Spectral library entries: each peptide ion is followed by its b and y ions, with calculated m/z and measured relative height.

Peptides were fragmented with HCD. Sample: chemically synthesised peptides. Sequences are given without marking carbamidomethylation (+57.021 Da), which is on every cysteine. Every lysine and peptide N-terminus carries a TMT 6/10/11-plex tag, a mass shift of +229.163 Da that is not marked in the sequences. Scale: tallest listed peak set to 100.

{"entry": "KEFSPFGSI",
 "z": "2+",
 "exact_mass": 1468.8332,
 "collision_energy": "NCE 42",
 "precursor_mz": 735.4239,
 "mz_values": [132.1019,219.1339,276.1554,475.7892,520.2766,524.3156,587.4281,597.8498,607.3086,626.3605,669.8765,716.4707,863.5391,950.5712],
 "intensity_values": [19.0,18.0,3.0,100.0,10.0,19.0,29.0,32.0,2.0,25.0,8.0,32.0,21.0,22.0],
 "label": ["y1","y2","y3","b4 2+","y5","b5 2+","b1","b6 2+","y6","b7 2+","b8 2+","b2","b3","b4"]}

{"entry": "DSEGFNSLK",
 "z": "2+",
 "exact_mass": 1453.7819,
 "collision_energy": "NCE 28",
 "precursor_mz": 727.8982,
 "mz_values": [345.1971,376.2757,432.2292,489.3598,561.2718,576.3918,618.2932,690.4348,765.3616,837.5032,894.5247,966.4366,1023.5672,1079.5206,1110.5992],
 "intensity_values": [100.0,89.0,21.0,17.0,71.0,34.0,16.0,30.0,26.0,13.0,56.0,18.0,12.0,32.0,47.0],
 "label": ["b1","y1","b2","y2","b3","y3","b4","y4","b5","y5","y6","b7","y7","b8","y8"]}

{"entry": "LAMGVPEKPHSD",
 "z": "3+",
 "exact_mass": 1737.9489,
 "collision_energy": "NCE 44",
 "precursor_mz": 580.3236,
 "mz_values": [134.0448,221.0768,343.2543,358.1357,414.2914,455.1885,519.7745,545.3318,602.3533,642.8911,701.4218,812.4464,927.5171,941.4890,1038.5417],
 "intensity_values": [1.0,4.0,38.0,20.0,59.0,12.0,3.0,38.0,100.0,12.0,25.0,2.0,3.0,1.0,5.0],
 "label": ["y1","y2","b1","y3","b2","y4","y7 2+","b3","b4","b8 2+","b5","y5","b7","y6","y7"]}

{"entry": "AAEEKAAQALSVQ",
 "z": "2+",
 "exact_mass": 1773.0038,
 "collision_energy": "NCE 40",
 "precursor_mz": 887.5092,
 "mz_values": [147.0764,246.1448,301.2073,372.2444,501.2870,529.8160,565.3345,629.3638,630.3297,664.8824,721.4244,764.9404,987.5875,1058.6246,1129.6617,1257.7203,1328.7574],
 "intensity_values": [32.0,9.0,24.0,13.0,14.0,27.0,40.0,100.0,13.0,57.0,17.0,8.0,5.0,5.0,4.0,5.0,2.0],
 "label": ["y1","y2","b1","b2","b3","b6 2+","b7 2+","b8 2+","b4","b9 2+","b10 2+","b11 2+","b5","b6","b7","b8","b9"]}

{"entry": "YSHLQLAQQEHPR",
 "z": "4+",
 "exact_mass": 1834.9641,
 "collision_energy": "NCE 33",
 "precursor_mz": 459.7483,
 "mz_values": [175.1190,205.1190,272.1717,309.1659,365.7079,393.2336,397.6988,409.2306,429.7372,433.2174,480.2656,486.2792,489.7594,521.7978,538.2732,553.7887,585.8271,610.3307,617.3245,649.8564,666.3318,730.4086,794.3904,858.4671,865.4275],
 "intensity_values": [43.0,14.0,94.0,62.0,21.0,9.0,5.0,57.0,100.0,18.0,43.0,56.0,15.0,54.0,35.0,5.0,24.0,7.0,67.0,5.0,24.0,16.0,7.0,4.0,17.0],
 "label": ["y1","y3 2+","y2","b3 2+","b4 2+","b1","y6 2+","y3","b5 2+","y7 2+","b2","b6 2+","y8 2+","b7 2+","y4","y9 2+","b8 2+","y10 2+","b3","b9 2+","y5","b4","y6","b5","y7"]}

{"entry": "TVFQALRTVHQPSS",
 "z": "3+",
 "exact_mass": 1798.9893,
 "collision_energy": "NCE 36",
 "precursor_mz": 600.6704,
 "mz_values": [106.0499,193.0819,290.1347,331.2179,418.1932,430.2863,523.3214,573.8453,577.3547,623.3795,691.9089,705.4133,755.9382,776.4504,1245.7517],
 "intensity_values": [2.0,16.0,66.0,5.0,1.0,8.0,6.0,12.0,6.0,37.0,100.0,4.0,49.0,4.0,3.0],
 "label": ["y1","y2","y3","b1","y4","b2","b7 2+","b8 2+","b3","b9 2+","b10 2+","b4","b11 2+","b5","b9"]}

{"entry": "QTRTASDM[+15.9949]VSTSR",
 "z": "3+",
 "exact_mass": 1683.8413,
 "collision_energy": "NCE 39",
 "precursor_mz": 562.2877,
 "mz_values": [175.1190,262.1510,308.1924,358.2288,358.7163,363.1987,394.2348,437.7508,450.2307,459.2765,495.2643,549.2991,568.7820,618.3162,661.8322,664.3171,696.3345,712.3561,755.8721,898.3935],
 "intensity_values": [23.0,6.0,10.0,6.0,3.0,5.0,2.0,4.0,20.0,14.0,100.0,14.0,11.0,3.0,4.0,1.0,10.0,3.0,2.0,1.0],
 "label": ["y1","y2","b3 2+","b1","b4 2+","y3","b5 2+","b6 2+","y4","b2","b7 2+","y5","b8 2+","b9 2+","b10 2+","y12 2+","y6","b11 2+","b12 2+","y8"]}

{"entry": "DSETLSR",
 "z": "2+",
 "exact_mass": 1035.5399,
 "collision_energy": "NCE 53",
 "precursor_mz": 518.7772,
 "mz_values": [175.1190,262.1510,345.1971,375.2350,432.2292,476.2827,561.2718,662.3195,692.3574],
 "intensity_values": [96.0,18.0,49.0,9.0,54.0,21.0,100.0,27.0,29.0],
 "label": ["y1","y2","b1","y3","b2","y4","b3","b4","y6"]}

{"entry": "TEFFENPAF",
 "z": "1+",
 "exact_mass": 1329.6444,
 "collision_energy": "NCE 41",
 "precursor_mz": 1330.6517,
 "mz_values": [237.1234,331.2179,334.1761,460.2605,607.3289,754.3973,883.4399,997.4828],
 "intensity_values": [3.0,32.0,2.0,100.0,56.0,24.0,11.0,3.0],
 "label": ["y2","b1","y3","b2","b3","b4","b5","b6"]}

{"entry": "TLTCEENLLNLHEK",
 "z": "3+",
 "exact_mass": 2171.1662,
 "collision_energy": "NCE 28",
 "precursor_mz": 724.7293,
 "mz_values": [321.6923,376.2757,378.2343,435.2558,491.7978,505.3183,642.3773,705.3802,755.4613,834.4229,869.5042,963.4655,1077.5084,1190.5924],
 "intensity_values": [75.0,62.5,37.5,37.5,25.0,75.0,100.0,25.0,25.0,25.0,37.5,25.0,25.0,12.5],
 "label": ["y3 2+","y1","y4 2+","y5 2+","y6 2+","y2","y3","b4","y4","b5","y5","b6","b7","b8"]}

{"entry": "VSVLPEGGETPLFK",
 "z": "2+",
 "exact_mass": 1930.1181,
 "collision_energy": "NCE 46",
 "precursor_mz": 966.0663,
 "mz_values": [329.2386,376.2757,416.2707,515.3391,523.3442,628.4232,636.4282,733.4810,834.5287],
 "intensity_values": [50.0,24.0,100.0,34.0,15.0,13.0,2.0,13.0,1.0],
 "label": ["b1","y1","b2","b3","y2","b4","y3","y4","y5"]}